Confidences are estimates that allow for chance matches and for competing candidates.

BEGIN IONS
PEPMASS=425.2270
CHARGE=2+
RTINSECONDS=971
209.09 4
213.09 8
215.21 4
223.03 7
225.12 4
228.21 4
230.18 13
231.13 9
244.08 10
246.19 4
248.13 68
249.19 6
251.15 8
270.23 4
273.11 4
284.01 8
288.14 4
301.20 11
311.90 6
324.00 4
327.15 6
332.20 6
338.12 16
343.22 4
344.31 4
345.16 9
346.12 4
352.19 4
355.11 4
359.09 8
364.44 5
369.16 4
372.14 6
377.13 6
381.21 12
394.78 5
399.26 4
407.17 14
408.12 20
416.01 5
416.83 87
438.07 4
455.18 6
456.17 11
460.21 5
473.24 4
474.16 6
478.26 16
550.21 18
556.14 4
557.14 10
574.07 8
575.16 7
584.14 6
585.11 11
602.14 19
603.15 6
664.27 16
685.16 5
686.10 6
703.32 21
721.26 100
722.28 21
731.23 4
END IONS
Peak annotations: 248.13 (y2+) | 377.13 (y3+) | 478.26 (y4+) | 664.27 (y5+) | 721.26 (y6+) | 372.14 (b3+) | 473.24 (b4+) | 602.14 (b5+) | 703.32 (b6+) | 230.18 (y2-H2O+) | 359.09 (y3-H2O+) | 460.21 (y4-H2O+) | 355.11 (b3-NH3+) | 455.18 (b4-H2O+) | 456.17 (b4-NH3+) | 603.15 (b5+ M+1) | 722.28 (y6+ M+1)
Leading candidate: KGWTETK (99%)
Mods: none
Calculated monoisotopic mass: 848.4392 Da
Precursor mass error: +0.3 ppm
Backbone bonds with an ion: 6 of 6
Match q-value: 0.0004
Species: Bacillus subtilis
Residues the ladder does not order: none

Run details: Species of origin: Bacillus subtilis subsp. subtilis NCIB 3610 = ATCC 6051 = DSM 10. Sample details: strain: NCIB 3610; material: pellicle biofilm cells; time: 32 h. Enzymatic digestion was performed using trypsin. Fragmentation used: HCD. Fragment tolerance: 0.5 m/z.